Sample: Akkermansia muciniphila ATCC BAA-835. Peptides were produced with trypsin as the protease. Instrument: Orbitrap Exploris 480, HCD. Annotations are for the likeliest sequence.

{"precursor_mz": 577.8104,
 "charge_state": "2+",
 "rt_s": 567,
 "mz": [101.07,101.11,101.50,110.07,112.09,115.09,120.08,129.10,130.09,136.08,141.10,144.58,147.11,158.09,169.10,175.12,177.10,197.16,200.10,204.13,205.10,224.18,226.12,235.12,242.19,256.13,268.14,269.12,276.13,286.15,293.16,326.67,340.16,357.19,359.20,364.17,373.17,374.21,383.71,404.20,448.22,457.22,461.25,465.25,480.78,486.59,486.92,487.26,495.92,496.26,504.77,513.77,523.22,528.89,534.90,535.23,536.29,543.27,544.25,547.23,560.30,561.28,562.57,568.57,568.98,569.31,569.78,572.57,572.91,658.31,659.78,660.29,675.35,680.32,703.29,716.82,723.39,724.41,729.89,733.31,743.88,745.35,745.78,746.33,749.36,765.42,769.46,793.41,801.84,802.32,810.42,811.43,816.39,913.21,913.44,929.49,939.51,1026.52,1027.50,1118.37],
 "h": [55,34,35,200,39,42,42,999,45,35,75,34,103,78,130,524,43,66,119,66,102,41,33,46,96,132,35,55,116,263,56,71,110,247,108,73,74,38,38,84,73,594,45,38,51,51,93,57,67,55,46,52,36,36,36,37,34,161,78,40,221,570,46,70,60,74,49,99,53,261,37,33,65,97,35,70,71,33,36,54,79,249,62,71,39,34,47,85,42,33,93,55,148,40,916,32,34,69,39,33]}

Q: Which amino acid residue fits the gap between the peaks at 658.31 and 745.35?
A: Difference 87.04, in line with serine (S) (residue mass 87.03).

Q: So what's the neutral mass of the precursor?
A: 1153.606 Da, which is the difference m/z − 1.00728 multiplied by 2.

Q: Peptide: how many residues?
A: Its length is 11 residues.

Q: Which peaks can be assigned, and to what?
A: 175.12 -> y1, 359.20 -> y3, 658.31 -> y6, 745.35 -> y7, 816.39 -> y8, 913.44 -> y9, 457.22 -> y9²⁺, 1026.52 -> y10, 513.77 -> y10²⁺, 242.19 -> b2, 158.09 -> y1-NH3, 364.17 -> y7-H2O²⁺, 448.22 -> y9-H2O²⁺, 224.18 -> b2-H2O, 101.11 -> a1, 256.13 -> internal-PAS, 112.09 -> immonium R-NH3

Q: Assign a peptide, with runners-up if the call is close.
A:
1) KLPASPSDSPR	0.99

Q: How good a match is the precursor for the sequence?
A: -2.5 ppm, based on a calculated m/z of 577.8118.

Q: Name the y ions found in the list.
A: y1, y3, y6, y7, y8, y9 and y10.